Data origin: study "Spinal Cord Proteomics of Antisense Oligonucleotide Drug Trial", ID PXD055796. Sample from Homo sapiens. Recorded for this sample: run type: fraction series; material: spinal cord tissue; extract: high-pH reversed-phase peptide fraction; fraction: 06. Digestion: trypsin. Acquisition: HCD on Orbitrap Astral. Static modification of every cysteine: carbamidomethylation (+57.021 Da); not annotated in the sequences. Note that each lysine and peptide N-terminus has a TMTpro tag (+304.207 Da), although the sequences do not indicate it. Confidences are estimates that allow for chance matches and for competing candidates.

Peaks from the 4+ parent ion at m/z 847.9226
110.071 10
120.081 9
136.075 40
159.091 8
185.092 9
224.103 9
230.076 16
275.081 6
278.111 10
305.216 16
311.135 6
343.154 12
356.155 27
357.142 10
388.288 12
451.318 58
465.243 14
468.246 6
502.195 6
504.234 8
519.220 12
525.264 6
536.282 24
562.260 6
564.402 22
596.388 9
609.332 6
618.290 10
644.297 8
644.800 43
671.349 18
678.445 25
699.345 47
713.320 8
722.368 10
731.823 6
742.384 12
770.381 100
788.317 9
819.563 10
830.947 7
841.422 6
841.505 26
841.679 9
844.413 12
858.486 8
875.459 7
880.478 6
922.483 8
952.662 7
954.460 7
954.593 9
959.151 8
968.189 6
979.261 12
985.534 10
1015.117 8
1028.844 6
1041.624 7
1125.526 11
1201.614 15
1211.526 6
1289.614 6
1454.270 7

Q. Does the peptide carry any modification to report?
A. Nope.

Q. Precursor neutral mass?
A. It is 3387.661 Da, since (m/z − 1.00728) × 4 gives that value.

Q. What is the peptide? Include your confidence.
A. CAYAPSGNYVACGGLDNICSIYNLK
Confidence: firm, 99%

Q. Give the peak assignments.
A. 136.075 [imm(Y)]; 185.092 [int(PS)]; 230.076 [int(DN)]; 275.081 [int(CGG)]; 278.111 [int(NY)]; 305.216 [whole tag]; 356.155 [int(PSGN)]; 451.318 [y1]; 465.243 [b1]; 519.220 [int(PSGNY)]; 536.282 [b2]; 564.402 [y2]; 618.290 [int(PSGNYV)]; 671.349 [a3]; 678.445 [y3]; 699.345 [b3]; 742.384 [a4]; 770.381 [b4]; 841.505 [y4]; 954.460 [b6]; 954.593 [y5]; 1041.624 [y6]; 1125.526 [b8]

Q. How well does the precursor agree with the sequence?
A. theoretical_mz=847.9210; error=+1.9 ppm.

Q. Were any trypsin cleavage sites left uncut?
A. Missed sites: 0.